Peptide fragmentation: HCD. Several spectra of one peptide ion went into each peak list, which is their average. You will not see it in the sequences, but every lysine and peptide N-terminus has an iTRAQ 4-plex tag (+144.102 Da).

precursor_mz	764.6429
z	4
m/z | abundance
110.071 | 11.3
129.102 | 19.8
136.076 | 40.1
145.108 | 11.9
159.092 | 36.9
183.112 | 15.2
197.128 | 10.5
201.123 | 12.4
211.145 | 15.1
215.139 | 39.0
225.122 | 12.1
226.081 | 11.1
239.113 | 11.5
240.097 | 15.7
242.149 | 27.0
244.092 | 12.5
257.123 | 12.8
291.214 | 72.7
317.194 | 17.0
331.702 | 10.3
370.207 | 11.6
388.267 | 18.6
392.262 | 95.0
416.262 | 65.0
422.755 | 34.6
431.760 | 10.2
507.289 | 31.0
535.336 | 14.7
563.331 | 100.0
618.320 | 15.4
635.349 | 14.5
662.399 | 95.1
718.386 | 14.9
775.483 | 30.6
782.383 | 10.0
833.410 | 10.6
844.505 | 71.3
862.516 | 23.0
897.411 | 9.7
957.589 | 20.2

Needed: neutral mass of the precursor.
The value is 3054.542 Da, the product of (m/z − 1.00728) and 4.

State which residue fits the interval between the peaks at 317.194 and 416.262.
The peaks are 99.068 apart, matching valine (V) with residue mass 99.068.

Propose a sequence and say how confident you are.
TAVFVLSILQQLDTNENQDM(ox)QDTK
P(correct): 99%

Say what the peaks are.
intact tag = 145.108 | int(LS-H2O) = 183.112 | int(LS) = 201.123 | int(NE-H2O) = 226.081 | int(LQ) = 242.149 | int(NE) = 244.092 | int(QQ) = 257.123 | y1+ = 291.214 | b2+ = 317.194 | int(LQQ) = 370.207 | a3+ = 388.267 | y2+ = 392.262 | b3+ = 416.262 | y3+ = 507.289 | a4+ = 535.336 | b4+ = 563.331 | y4-NH3+ = 618.320 | y4+ = 635.349 | b5+ = 662.399 | y5-CH4SO+ = 718.386 | b6+ = 775.483 | y5+ = 782.383 | y6-CH4SO+ = 833.410 | b7-H2O+ = 844.505 | b7+ = 862.516 | y6+ = 897.411 | b8-H2O+ = 957.589

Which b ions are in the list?
b2, b3, b4, b5, b6 and b7.

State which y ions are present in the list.
y1, y2, y3, y4, y5 and y6.

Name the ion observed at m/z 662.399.
The peak at m/z 662.399 belongs to b5+, i.e. the first 5 residues (TAVFV), charge 1+.